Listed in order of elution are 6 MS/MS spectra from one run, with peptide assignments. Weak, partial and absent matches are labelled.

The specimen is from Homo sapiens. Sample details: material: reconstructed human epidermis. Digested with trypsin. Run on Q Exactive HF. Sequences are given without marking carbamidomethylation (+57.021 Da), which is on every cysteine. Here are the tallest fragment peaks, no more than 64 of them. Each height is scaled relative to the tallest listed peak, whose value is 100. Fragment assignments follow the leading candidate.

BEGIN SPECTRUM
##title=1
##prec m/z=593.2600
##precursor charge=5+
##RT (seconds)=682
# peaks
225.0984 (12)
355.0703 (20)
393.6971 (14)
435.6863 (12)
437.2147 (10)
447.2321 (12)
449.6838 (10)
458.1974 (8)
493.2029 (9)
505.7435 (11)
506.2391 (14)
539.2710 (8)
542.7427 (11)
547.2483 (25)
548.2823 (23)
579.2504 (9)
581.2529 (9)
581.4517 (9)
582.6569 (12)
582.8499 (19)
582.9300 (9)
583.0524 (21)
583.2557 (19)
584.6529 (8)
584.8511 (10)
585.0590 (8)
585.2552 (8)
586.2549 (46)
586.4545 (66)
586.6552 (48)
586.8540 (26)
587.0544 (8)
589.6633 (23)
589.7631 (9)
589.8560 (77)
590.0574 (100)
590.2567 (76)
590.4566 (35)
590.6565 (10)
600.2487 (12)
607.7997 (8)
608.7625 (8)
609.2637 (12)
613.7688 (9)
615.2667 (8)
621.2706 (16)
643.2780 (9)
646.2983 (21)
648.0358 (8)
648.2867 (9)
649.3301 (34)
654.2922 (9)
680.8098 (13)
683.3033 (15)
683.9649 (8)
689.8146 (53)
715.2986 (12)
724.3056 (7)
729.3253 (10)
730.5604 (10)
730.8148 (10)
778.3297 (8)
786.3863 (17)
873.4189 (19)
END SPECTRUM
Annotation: {"447.2321": "y4", "548.2823": "y5", "649.3301": "y6", "786.3863": "y7", "393.6971": "y7²⁺", "873.4189": "y8", "437.2147": "y8²⁺", "505.7435": "y9²⁺", "646.2983": "y12²⁺", "689.8146": "y13²⁺", "582.9300": "y17³⁺", "621.2706": "y18³⁺", "654.2922": "y19³⁺", "683.3033": "y20³⁺", "778.3297": "b6", "458.1974": "b7²⁺", "608.7625": "b10²⁺", "724.3056": "b13²⁺", "680.8098": "y13-H2O²⁺", "449.6838": "b7-NH3²⁺", "493.2029": "b8-NH3²⁺", "600.2487": "b10-NH3²⁺", "643.2780": "b11-H2O²⁺", "715.2986": "b13-H2O²⁺", "589.6633": "precursor-H2O⁵⁺", "589.8560": "precursor-NH3⁵⁺", "225.0984": "internal HS", "590.0574": "precursor-NH3⁵⁺ isotope", "590.2567": "precursor-NH3⁵⁺ 2nd isotope", "590.4566": "precursor-NH3⁵⁺ 3rd isotope", "609.2637": "b10²⁺ isotope"}
Match: [Delta:H(2)C(2)]-QGYHHEHSVDSSGHSGSHHSHTTSQGR 0.80; else another sequence or form 0.20

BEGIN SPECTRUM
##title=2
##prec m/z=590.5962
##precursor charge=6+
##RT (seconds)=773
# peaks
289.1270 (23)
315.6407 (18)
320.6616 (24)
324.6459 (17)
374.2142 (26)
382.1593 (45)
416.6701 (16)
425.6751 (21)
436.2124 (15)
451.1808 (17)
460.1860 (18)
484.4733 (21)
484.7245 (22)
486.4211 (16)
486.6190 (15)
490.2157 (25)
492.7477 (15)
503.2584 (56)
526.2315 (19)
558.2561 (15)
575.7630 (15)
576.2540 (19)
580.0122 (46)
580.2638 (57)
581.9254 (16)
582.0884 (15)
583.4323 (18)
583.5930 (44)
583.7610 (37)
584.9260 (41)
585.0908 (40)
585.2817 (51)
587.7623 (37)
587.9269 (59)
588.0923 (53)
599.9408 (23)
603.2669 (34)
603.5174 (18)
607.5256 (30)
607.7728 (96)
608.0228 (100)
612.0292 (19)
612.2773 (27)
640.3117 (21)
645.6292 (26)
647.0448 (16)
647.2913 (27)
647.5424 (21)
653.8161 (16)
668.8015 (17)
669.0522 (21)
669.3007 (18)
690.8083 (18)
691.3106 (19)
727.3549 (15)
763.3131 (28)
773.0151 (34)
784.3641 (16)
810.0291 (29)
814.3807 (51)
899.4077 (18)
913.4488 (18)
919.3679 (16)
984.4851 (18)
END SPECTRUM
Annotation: {"374.2142": "y3", "503.2584": "y4", "640.3117": "y5", "320.6616": "y5²⁺", "727.3549": "y6", "814.3807": "y7", "913.4488": "y8", "984.4851": "y9", "492.7477": "y9²⁺", "585.2817": "y11²⁺", "653.8161": "y12²⁺", "436.2124": "y12³⁺", "784.3641": "y15²⁺", "899.4077": "y17²⁺", "599.9408": "y17³⁺", "645.6292": "y18³⁺", "691.3106": "y19³⁺", "773.0151": "y22³⁺", "490.2157": "b5", "289.1270": "b6²⁺", "324.6459": "b7²⁺", "763.3131": "b8", "382.1593": "b8²⁺", "425.6751": "b9²⁺", "315.6407": "b7-H2O²⁺", "416.6701": "b9-H2O²⁺", "919.3679": "b10-H2O", "460.1860": "b10-H2O²⁺", "587.7623": "precursor-NH3⁶⁺", "587.9269": "precursor-NH3⁶⁺ isotope", "588.0923": "precursor-NH3⁶⁺ 2nd isotope"}
Match: ASHGHSADSSRQ[Deamidated]SGTHHTESSSHGQAVSSHEQAR 0.55; else ASHGHSADSSRQSGTHHTESSSHGQAVSSHEQAR isolated at M+1 0.35
Either deamidation, or the instrument picked a heavier isotope.

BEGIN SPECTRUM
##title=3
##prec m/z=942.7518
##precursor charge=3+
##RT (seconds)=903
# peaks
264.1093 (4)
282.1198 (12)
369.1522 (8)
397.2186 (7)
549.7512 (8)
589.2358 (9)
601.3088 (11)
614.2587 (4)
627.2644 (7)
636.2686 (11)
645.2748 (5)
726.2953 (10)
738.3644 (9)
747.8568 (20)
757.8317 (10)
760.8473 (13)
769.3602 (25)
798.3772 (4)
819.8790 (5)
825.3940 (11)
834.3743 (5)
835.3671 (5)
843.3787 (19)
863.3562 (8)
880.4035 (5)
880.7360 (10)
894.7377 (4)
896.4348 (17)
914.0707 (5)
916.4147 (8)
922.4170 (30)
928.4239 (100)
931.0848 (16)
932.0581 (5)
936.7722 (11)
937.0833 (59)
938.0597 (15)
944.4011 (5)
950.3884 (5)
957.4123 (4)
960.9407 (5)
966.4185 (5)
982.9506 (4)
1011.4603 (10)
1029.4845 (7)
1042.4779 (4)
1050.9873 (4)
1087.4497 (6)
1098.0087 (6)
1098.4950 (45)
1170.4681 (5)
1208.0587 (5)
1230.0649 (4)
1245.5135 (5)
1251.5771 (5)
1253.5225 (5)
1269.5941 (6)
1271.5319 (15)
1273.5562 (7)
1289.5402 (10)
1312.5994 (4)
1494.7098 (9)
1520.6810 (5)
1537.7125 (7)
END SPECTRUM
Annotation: {"601.3088": "y6", "738.3644": "y7", "825.3940": "y8", "896.4348": "y9", "1011.4603": "y10", "1098.4950": "y11", "549.7512": "y11²⁺", "1312.5994": "y13", "1537.7125": "y15", "769.3602": "y15²⁺", "819.8790": "y16²⁺", "1050.9873": "y20²⁺", "894.7377": "y25³⁺", "282.1198": "b3", "369.1522": "b4", "589.2358": "b6", "726.2953": "b7", "863.3562": "b8", "950.3884": "b9", "1087.4497": "b10", "1289.5402": "b12", "645.2748": "b12²⁺", "757.8317": "b14²⁺", "1520.6810": "y15-NH3", "760.8473": "y15-NH3²⁺", "1042.4779": "y20-NH3²⁺", "264.1093": "b3-H2O", "1271.5319": "b12-H2O", "636.2686": "b12-H2O²⁺", "937.0833": "precursor-NH3³⁺"}
Match: SGHSGYHHSHTTPQGR[Deamidated]SDASHGQSGPR 0.90
Chemical formula: C114H168N44O42
Calculated monoisotopic mass: 2825.2363 Da
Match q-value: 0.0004

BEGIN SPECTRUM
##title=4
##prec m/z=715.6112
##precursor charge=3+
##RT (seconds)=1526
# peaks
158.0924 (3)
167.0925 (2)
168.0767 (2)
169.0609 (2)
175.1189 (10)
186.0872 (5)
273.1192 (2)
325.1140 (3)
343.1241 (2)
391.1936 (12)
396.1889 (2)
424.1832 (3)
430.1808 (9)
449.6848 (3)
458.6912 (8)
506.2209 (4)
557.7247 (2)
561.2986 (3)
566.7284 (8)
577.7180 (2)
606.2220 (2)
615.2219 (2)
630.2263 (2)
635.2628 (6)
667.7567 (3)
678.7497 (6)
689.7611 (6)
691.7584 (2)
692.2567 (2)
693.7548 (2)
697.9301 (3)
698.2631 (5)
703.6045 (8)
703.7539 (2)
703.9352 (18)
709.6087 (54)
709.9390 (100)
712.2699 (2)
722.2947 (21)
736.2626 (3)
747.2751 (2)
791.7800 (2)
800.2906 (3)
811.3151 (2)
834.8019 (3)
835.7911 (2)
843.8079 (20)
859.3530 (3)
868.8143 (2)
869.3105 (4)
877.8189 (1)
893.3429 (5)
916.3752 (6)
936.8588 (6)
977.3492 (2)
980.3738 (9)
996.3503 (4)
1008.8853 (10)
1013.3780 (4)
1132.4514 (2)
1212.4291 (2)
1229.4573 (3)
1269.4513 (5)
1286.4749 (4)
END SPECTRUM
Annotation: {"175.1189": "y1", "391.1936": "y3", "506.2209": "y4", "635.2628": "y5", "722.2947": "y6", "859.3530": "y7", "430.1808": "y7²⁺", "916.3752": "y8", "458.6912": "y8²⁺", "1132.4514": "y10", "566.7284": "y10²⁺", "667.7567": "y12²⁺", "736.2626": "y13²⁺", "800.2906": "y14²⁺", "843.8079": "y15²⁺", "893.3429": "y16²⁺", "936.8588": "y17²⁺", "980.3738": "y18²⁺", "1008.8853": "y19²⁺", "186.0872": "b2", "273.1192": "b3", "811.3151": "b8", "1013.3780": "b10", "1229.4573": "b12", "1286.4749": "b13", "712.2699": "b14²⁺", "877.8189": "b17²⁺", "449.6848": "y8-H2O²⁺", "557.7247": "y10-H2O²⁺", "791.7800": "y14-NH3²⁺", "834.8019": "y15-H2O²⁺", "168.0767": "b2-H2O", "169.0609": "b2-NH3", "343.1241": "b4-NH3", "996.3503": "b10-NH3", "1212.4291": "b12-NH3", "1269.4513": "b13-NH3", "703.7539": "b14-NH3²⁺", "747.2751": "b15-NH3²⁺", "868.8143": "b17-H2O²⁺", "869.3105": "b17-NH3²⁺", "977.3492": "b19-NH3²⁺", "158.0924": "a2", "709.6087": "precursor-H2O³⁺", "709.9390": "precursor-NH3³⁺"}
Match: QGSSVSQDSDSEGHSEDSER + a sodium ion in place of a proton (+21.982 Da) (site open) 0.90

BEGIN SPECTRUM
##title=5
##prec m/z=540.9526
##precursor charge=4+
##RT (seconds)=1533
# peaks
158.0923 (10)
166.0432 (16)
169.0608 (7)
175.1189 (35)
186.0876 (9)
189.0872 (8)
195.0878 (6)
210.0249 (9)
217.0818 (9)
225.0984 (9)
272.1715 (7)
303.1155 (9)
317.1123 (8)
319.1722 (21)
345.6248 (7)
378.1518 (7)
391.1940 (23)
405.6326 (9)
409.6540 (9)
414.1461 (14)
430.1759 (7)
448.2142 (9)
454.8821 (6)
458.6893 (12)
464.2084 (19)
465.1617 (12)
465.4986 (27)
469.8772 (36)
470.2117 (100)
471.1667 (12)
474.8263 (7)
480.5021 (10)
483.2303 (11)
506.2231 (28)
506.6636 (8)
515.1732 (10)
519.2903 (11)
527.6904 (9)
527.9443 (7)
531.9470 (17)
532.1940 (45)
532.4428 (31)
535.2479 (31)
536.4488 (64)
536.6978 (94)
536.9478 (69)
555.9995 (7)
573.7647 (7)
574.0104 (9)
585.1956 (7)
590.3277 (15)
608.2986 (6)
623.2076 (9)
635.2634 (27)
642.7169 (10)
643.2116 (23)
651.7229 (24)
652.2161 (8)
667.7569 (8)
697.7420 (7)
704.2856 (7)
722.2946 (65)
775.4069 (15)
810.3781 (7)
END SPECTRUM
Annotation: {"175.1189": "y1", "391.1940": "y3", "506.2231": "y4", "635.2634": "y5", "722.2946": "y6", "430.1759": "y7²⁺", "458.6893": "y8²⁺", "378.1518": "y10³⁺", "667.7569": "y12²⁺", "186.0876": "b2", "704.2856": "y6-H2O", "169.0608": "b2-NH3", "158.0923": "a2", "536.4488": "precursor-H2O⁴⁺", "536.6978": "precursor-NH3⁴⁺", "536.9478": "precursor-NH3⁴⁺ isotope"}
Match: QGSSVSQDSDSEGHSEDSER, carrying a calcium ion in place of two protons (+37.947 Da) at an undetermined site 0.90

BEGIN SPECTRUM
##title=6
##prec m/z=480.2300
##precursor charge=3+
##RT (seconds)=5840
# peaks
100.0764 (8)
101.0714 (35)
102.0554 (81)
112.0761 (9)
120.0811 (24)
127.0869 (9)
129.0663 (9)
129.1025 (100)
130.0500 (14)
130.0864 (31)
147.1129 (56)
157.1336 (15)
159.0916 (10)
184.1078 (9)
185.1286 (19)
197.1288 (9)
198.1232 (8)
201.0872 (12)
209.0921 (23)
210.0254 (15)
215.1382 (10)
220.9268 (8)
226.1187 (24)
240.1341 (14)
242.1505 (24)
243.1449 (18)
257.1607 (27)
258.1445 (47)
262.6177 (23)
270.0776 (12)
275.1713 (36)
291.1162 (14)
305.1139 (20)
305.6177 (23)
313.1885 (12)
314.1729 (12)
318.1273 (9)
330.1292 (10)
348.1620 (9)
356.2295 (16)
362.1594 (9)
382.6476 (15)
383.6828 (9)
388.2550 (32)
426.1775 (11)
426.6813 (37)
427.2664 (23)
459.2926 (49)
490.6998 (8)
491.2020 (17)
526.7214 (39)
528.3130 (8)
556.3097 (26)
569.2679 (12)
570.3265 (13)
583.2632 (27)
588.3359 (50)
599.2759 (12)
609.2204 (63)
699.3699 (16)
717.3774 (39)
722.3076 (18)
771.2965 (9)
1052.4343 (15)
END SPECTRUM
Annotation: {"147.1129": "y1", "275.1713": "y2", "388.2550": "y3", "459.2926": "y4", "588.3359": "y5", "717.3774": "y6", "243.1449": "b2", "356.2295": "b3", "427.2664": "b4", "609.2204": "b5", "305.1139": "b5²⁺", "722.3076": "b6", "426.1775": "b7²⁺", "490.6998": "b8²⁺", "129.1025": "y1-H2O", "130.0864": "y1-NH3", "257.1607": "y2-H2O", "258.1445": "y2-NH3", "570.3265": "y5-H2O", "699.3699": "y6-H2O", "226.1187": "b2-NH3", "157.1336": "internal LA-CO", "185.1286": "internal LA", "201.0872": "internal EA", "242.1505": "internal LQ", "313.1885": "internal ALQ", "314.1729": "internal EAL", "330.1292": "internal EEA", "101.0714": "imm. Q", "102.0554": "imm. E"}
Match: NKLAELEEALQK and an iron(III) ion in place of three protons (+52.911 Da), position not fixed by the fragments 0.90